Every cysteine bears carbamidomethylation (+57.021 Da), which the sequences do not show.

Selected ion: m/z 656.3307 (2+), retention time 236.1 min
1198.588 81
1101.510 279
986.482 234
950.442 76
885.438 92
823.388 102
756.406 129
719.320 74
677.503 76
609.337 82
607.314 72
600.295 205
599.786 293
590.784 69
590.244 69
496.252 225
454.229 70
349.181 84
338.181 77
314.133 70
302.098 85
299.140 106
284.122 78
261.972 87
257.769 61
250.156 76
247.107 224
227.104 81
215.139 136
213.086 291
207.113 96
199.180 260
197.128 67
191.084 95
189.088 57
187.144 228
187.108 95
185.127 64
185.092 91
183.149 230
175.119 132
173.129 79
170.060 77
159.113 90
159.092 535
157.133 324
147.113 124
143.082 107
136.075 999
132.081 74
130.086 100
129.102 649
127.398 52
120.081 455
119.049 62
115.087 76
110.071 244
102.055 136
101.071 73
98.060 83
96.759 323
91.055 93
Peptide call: IPDTEFIFSSR [99%]
Calculated mass: 1310.6507 Da
Precursor error: -2.9 ppm
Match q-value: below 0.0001
Peak labels: 102.055 (Imm-E) | 120.081 (Imm-F) | 175.119 (y1) | 183.149 (a2) | 314.133 (int PDT) | 349.181 (y3) | 496.252 (y4) | 590.244 (int PDTEF) | 590.784 (y10-18^2+) | 599.786 (y10^2+) | 609.337 (y5) | 756.406 (y6) | 885.438 (y7) | 986.482 (y8) | 1101.510 (y9) | 1198.588 (y10)

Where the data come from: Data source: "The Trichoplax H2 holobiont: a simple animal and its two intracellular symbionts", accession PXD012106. The sample was taken from Trichoplax sp. H2. Conditions of this sample: material: whole animals. Digestion: trypsin. Which instrument and fragmentation? Q Exactive and HCD.